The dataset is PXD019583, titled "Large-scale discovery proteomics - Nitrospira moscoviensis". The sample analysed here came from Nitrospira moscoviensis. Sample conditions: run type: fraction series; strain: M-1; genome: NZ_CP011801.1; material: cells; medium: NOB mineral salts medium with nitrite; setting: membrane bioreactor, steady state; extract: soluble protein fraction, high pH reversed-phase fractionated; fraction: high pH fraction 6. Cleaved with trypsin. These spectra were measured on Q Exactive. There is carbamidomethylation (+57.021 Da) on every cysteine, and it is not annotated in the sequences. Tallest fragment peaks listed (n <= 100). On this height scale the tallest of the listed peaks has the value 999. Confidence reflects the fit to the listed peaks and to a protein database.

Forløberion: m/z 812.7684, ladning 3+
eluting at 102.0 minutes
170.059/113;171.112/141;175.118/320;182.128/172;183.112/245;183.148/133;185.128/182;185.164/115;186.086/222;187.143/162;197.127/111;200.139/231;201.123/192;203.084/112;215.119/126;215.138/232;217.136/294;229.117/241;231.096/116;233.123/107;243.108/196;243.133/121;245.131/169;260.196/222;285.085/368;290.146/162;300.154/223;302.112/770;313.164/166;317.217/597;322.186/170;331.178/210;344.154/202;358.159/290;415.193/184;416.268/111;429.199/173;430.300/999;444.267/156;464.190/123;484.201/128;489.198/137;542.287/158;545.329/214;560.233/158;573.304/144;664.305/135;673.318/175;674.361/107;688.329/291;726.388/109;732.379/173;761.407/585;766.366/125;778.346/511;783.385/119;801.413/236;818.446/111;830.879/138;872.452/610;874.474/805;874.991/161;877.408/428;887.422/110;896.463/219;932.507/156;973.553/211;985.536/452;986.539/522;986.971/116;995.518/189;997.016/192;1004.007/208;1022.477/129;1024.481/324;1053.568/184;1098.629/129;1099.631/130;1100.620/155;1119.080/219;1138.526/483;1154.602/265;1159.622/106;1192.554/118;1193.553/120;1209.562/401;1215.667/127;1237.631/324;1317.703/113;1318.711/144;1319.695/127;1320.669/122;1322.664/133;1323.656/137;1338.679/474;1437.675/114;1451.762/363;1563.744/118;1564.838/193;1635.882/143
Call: no reliable match